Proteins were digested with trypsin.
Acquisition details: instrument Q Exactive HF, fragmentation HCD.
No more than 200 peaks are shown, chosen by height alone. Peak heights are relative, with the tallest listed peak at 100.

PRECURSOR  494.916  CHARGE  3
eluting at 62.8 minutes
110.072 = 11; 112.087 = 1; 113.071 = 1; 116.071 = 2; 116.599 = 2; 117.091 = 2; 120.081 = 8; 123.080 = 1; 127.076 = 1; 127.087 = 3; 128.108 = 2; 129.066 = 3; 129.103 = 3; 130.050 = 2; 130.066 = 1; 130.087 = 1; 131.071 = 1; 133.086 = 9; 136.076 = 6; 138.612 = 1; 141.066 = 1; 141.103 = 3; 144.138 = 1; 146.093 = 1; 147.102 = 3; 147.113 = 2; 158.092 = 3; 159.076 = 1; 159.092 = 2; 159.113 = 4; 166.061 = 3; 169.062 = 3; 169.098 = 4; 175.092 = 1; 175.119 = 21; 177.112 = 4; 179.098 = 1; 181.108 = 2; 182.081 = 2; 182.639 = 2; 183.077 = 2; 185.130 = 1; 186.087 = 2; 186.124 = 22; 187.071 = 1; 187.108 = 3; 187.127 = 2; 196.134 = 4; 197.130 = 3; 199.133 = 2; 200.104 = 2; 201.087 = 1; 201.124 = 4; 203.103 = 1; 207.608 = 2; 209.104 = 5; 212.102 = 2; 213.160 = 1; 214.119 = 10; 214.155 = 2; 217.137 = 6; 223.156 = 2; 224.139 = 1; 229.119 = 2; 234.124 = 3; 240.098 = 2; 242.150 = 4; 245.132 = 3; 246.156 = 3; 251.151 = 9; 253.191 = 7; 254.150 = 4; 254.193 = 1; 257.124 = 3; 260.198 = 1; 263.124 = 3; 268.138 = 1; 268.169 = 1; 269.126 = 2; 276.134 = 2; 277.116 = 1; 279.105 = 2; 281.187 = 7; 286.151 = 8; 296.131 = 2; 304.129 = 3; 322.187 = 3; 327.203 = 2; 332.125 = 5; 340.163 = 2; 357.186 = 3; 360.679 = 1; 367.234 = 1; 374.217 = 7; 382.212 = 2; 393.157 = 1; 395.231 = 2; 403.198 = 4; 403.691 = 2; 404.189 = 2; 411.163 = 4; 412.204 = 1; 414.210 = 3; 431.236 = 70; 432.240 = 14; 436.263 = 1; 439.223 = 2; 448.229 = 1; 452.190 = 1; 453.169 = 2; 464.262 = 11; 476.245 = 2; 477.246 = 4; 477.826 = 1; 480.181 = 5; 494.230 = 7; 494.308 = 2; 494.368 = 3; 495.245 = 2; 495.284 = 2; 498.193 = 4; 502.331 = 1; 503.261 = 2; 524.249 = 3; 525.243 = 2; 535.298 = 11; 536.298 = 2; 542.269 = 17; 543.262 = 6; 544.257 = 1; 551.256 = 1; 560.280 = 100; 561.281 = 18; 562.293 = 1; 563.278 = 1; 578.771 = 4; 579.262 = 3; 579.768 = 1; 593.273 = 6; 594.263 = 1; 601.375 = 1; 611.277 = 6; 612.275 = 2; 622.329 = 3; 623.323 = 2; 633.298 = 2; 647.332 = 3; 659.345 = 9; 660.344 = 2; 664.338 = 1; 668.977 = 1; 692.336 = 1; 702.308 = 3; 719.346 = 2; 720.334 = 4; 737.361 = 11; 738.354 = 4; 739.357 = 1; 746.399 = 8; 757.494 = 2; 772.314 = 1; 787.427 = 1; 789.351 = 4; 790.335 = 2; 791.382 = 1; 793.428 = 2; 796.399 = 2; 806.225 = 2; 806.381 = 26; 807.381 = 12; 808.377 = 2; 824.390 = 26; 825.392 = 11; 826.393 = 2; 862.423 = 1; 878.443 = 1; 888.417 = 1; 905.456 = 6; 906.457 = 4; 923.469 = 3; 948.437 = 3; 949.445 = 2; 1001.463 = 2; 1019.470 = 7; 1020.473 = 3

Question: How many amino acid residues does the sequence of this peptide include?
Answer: Residues: 14.

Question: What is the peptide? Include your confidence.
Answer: NVIHASDSVEGAQR
Confidence in the match: secure

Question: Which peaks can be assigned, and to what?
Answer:
110.072	imm H
112.087	imm R-NH3
129.066	internal GA
141.066	internal AS-H2O
158.092	y1-NH3
159.076	internal AS
159.113	internal SV-CO
169.062	internal EG-H2O
169.098	internal SV-H2O
175.119	y1
179.098	y3-NH3²⁺
181.108	internal HA-CO
186.124	a2
187.071	internal EG
187.108	internal SV
187.127	a2 M+1
200.104	internal AQ
201.124	internal VE-CO
207.608	y4-NH3²⁺
209.104	internal HA
213.160	internal VI
214.119	b2
223.156	internal IH-CO
229.119	internal VE
251.151	internal IH
257.124	internal GAQ
286.151	y2-NH3
322.187	internal IHA
327.203	b3
357.186	y3-NH3
374.217	y3
403.691	b8-H2O²⁺
404.189	b8-NH3²⁺
411.163	internal HASD
414.210	y4-NH3
431.236	y4
432.240	y4 M+1
464.262	b4
535.298	b5
536.298	b5 M+1
542.269	y5-H2O
560.280	y5
561.281	y5 M+1
578.771	y11²⁺
622.329	b6
659.345	y6
660.344	y6 M+1
719.346	b7-H2O
720.334	b7-NH3
737.361	b7
796.399	a8
806.381	b8-H2O
807.381	b8-H2O M+1
808.377	b8-H2O M+2
824.390	b8
825.392	b8 M+1
826.393	b8 M+2
905.456	b9-H2O
906.457	b9-H2O M+1
923.469	b9
948.437	y9
949.445	y9 M+1
1001.463	y10-H2O
1019.470	y10
1020.473	y10 M+1